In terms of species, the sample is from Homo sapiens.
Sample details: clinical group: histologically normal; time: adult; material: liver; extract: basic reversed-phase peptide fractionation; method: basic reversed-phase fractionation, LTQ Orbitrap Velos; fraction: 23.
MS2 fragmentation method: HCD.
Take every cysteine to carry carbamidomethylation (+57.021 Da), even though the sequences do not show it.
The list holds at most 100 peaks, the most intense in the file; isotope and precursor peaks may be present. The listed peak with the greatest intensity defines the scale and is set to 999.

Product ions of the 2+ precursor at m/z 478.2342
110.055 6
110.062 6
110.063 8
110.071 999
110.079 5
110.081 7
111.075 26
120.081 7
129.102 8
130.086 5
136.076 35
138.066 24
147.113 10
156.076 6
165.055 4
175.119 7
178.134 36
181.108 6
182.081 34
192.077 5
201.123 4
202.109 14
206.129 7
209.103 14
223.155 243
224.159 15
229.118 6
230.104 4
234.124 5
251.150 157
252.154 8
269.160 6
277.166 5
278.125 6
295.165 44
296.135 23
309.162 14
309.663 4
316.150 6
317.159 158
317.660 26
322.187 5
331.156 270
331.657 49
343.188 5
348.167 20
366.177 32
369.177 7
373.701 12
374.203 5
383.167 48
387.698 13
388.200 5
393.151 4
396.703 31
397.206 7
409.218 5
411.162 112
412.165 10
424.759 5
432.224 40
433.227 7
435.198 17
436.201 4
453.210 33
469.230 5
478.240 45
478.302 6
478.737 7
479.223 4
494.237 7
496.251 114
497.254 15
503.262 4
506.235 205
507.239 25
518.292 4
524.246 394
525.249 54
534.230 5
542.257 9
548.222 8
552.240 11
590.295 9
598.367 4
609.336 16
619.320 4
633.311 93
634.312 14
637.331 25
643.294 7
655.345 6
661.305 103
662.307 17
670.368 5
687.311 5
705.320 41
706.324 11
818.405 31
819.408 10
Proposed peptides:
* HIDSAHLY, 99%
Calculated monoisotopic mass: 954.4559 Da; Precursor mass error: -2.2 ppm; Backbone bonds with an ion: 7 of 7
Fragment annotation: 110.071: H immonium, 524.246: b5, 331.156: b6++, 223.155: a2, 506.235: b5-H2O, 251.150: b2, 496.251: a5, 411.162: DSAH internal, 661.305: b6, 633.311: a6, 525.249: b5 iso1, 331.657: b6++ iso1, 295.165: y2, 705.320: y6, 432.224: y3, 136.076: Y immonium, 182.081: y1, 453.210: b4, 366.177: b3, 818.405: y7, 111.075: H immonium iso1, 507.239: b5-H2O iso1, 296.135: SAH internal, 348.167: b3-H2O, 435.198: b4-H2O, 662.307: b6 iso1, 497.254: a5 iso1, 224.159: a2 iso1, 634.312: a6 iso1, 209.103: AH internal, 387.698: b7++, 706.324: y6 iso1, 412.165: DSAH internal iso1, 819.408: y7 iso1, 590.295: y5, 252.154: b2 iso1, 643.294: b6-H2O, 433.227: y3 iso1, 181.108: AH-CO internal, 229.118: ID internal, 278.125: SAH-H2O internal, 316.150: IDS internal, 322.187: AHL internal, 687.311: y6-H2O, 409.218: SAHL internal, 388.200: b7++ iso1, 469.230: parent-H2O++, 201.123: ID-CO internal, 503.262: y4, 436.201: b4-H2O iso1